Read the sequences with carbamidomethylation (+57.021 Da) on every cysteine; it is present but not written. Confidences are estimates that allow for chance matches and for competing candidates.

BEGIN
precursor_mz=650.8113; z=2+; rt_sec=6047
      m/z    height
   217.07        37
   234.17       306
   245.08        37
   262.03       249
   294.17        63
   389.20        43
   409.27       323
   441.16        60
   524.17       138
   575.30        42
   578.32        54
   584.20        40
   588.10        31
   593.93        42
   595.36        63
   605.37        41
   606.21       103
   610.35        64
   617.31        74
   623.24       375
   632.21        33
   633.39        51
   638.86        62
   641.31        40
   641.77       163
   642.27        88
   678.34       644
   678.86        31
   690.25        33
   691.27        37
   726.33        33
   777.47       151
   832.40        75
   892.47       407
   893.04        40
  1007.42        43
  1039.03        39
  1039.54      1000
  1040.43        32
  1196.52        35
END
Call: NFFDVPTADFK
Posterior probability: 0.99
Next best: none
Formula: C62H85N13O18 | Monoisotopic mass: 1299.6136 Da | Precursor error: -4.2 ppm | Explained intensity: 81%
Peak identities: 234.17 is a2 | 245.08 is b2-17 | 262.03 is b2 | 294.17 is y2 | 389.20 is y7(2+) | 409.27 is y3 | 524.17 is b4 | 593.93 is y10(2+) | 595.36 is a5 | 605.37 is b5-18 | 606.21 is b5-17 | 623.24 is b5 | 641.77 is precursor-18(2+) | 678.34 is y6 | 777.47 is y7 | 892.47 is y8 | 1007.42 is b9 | 1039.54 is y9 | 1040.43 is y9 13C

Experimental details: The specimen is from Prymnesium parvum. Conditions of this sample: strain: 12B1; material: lyophilized cell pellet; extract: tryptic peptides (urea/SDS lysate). Proteolysis: trypsin. These are CID spectra acquired on Orbitrap Fusion. The fragment scans are low resolution (about ±0.5 m/z).